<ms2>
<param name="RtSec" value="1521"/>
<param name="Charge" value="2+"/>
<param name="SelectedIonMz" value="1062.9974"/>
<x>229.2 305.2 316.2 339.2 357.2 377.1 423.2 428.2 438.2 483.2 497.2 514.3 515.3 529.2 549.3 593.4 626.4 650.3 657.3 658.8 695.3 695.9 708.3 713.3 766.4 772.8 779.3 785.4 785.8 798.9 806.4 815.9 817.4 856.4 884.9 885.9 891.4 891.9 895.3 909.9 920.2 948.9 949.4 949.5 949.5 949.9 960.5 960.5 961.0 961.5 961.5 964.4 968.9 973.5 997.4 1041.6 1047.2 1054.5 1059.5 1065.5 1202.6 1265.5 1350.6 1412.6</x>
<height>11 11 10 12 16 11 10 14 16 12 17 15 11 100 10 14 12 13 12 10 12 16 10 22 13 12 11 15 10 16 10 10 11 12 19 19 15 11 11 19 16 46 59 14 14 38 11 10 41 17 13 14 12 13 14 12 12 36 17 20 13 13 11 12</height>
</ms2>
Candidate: GGLEGDPSPEEDEGIQKASPL (0.99)
Modified residues: none; Theoretical neutral mass: 2123.9859 Da; Precursor mass error: -2.6 ppm; Bonds covered: 8 of 20; Neutral mass: 2123.980 Da
Ion assignments: [(229.2, "y(2)+"), (316.2, "y(3)+"), (1412.6, "y(13)+"), (798.9, "y(15)++"), (856.4, "y(16)++"), (884.9, "y(17)++"), (949.4, "y(18)++"), (357.2, "b(4)+"), (529.2, "b(6)+"), (626.4, "b(7)+"), (713.3, "b(8)+"), (948.9, "b(19)++"), (339.2, "b(4)-H2O+"), (695.3, "b(8)-H2O+"), (1054.5, "precursor-H2O++")]

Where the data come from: The origin of the sample is Homo sapiens. Conditions of this sample: material: neural retina; clinical group: healthy (no visual impairment). Proteolysis: chymotrypsin. MS/MS acquired on timsTOF Pro 2. Low-resolution MS/MS; allow 0.5 m/z on fragment masses.